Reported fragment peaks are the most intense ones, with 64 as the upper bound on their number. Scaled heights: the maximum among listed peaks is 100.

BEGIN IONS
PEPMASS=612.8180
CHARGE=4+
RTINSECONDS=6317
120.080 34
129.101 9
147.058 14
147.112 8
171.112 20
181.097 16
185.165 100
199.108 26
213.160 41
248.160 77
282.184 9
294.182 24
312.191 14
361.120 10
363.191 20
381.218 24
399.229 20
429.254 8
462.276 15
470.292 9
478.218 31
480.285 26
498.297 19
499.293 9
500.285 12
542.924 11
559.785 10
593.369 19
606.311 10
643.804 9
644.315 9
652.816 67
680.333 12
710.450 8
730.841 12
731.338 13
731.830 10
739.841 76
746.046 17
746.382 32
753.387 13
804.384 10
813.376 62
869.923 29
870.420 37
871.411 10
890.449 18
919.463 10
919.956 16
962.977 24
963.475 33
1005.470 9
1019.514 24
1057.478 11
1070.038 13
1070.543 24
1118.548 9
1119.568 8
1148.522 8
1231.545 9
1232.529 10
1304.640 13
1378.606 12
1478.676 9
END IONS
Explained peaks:
- y1, 147.112
- y2, 248.160
- y3, 363.191
- y4, 478.218
- y5, 606.311
- y6, 753.387
- y7, 890.449
- y8, 1005.470
- y9, 1118.548
- y9^2, 559.785
- y11, 1304.640
- y11^2, 652.816
- y12, 1478.676
- y12^2, 739.841
- y13^2, 813.376
- y14^2, 869.923
- y15^2, 919.463
- y16^2, 962.977
- y17^2, 1019.514
- y18^2, 1070.038
- y19^3, 746.046
- b2, 213.160
- b7, 710.450
- y11-H2O^2, 643.804
- y11-NH3^2, 644.315
- y12-H2O^2, 730.841
- y12-NH3^2, 731.338
- y13-H2O^2, 804.384
- b6-H2O, 593.369
- a2, 185.165
- internal C[+71.0371]GE, 361.120
- internal PTLS, 399.229
- internal PTLSV, 498.297
- immonium F, 120.080
- y19^3 isotope, 746.382
- y14^2 isotope, 870.420
- y16^2 isotope, 963.475
- y18^2 isotope, 1070.543
Possible sequences: {"VLPTLSVLFC[+71.0371]GEIDHFKN[+0.9840]DTK": 0.90}
Measured neutral mass: 2447.243 Da

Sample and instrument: Experimental condition: organism: Saccharomyces cerevisiae. Proteins were digested with trypsin. The method of fragmentation was HCD.